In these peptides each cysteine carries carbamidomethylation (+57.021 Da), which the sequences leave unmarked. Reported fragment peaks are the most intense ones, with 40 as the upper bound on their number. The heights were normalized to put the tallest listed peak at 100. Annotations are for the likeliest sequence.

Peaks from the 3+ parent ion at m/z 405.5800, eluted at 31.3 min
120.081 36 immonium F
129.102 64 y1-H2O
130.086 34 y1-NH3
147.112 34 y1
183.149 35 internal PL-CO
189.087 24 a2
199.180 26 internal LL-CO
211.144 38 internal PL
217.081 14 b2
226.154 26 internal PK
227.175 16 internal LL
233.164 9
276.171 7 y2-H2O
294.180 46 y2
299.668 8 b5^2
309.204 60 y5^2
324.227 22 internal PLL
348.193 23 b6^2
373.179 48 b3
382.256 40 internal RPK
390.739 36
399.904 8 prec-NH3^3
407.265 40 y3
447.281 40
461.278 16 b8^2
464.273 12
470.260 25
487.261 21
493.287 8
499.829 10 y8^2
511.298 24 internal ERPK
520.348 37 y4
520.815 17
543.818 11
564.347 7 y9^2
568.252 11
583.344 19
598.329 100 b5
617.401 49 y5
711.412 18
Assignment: SERPKPLLFK
Reliability: 99%
Elemental formula: C57H95N15O14
Calculated monoisotopic mass: 1213.7183 Da
Precursor mass error: -0.1 ppm
Protein's organism: Homo sapiens
Residues whose order the peaks leave open: P4-K5

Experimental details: Sample origin: Homo sapiens. MS/MS fragmentation: HCD.